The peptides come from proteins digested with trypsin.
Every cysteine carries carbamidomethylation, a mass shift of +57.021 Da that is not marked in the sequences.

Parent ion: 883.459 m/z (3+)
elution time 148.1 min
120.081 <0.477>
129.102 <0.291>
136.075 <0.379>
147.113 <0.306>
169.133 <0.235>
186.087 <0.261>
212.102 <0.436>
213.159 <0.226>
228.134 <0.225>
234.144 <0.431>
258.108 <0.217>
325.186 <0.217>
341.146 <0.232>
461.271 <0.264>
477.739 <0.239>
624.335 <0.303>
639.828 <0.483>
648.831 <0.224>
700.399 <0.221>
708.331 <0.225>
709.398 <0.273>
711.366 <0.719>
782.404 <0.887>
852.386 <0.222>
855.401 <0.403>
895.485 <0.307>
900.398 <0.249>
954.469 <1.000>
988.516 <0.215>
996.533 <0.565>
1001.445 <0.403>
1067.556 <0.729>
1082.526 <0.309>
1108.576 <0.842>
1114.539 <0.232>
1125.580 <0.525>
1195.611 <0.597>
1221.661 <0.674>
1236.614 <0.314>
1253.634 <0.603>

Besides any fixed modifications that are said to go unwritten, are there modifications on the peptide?
No, none.

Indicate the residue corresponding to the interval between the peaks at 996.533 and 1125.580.
It works out to 129.047, which fits glutamate (E) (residue mass 129.043).

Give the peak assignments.
147.113 (y(1)); 234.144 (y(2)); 461.271 (y(4)); 624.335 (y(5)); 711.366 (y(6)); 782.404 (y(7)); 895.485 (y(8)); 996.533 (y(9)); 1125.580 (y(10)); 1253.634 (y(11)); 855.401 (b(8)); 954.469 (b(9)); 477.739 (b(9)^2); 1067.556 (b(10)); 1195.611 (b(11)); 648.831 (b(12)^2); 129.102 (y(1)-H2O); 1236.614 (y(11)-NH3); 639.828 (b(12)-H2O^2); 213.159 (internal-VI); 228.134 (internal-VQ); 258.108 (internal-QE); 136.075 (Imm-Y)

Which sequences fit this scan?
IGMLHSSEVIQTVQETLASYNISK
Confidence in the match: near certain

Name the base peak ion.
m/z 954.469 is due to b(9), that is, the first 9 residues (IGMLHSSEV), charge 1+.

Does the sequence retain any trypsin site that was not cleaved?
None present.

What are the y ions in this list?
y1, y2, y4, y5, y6, y7, y8, y9, y10 and y11.

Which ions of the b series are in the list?
b8, b9, b10, b11 and b12.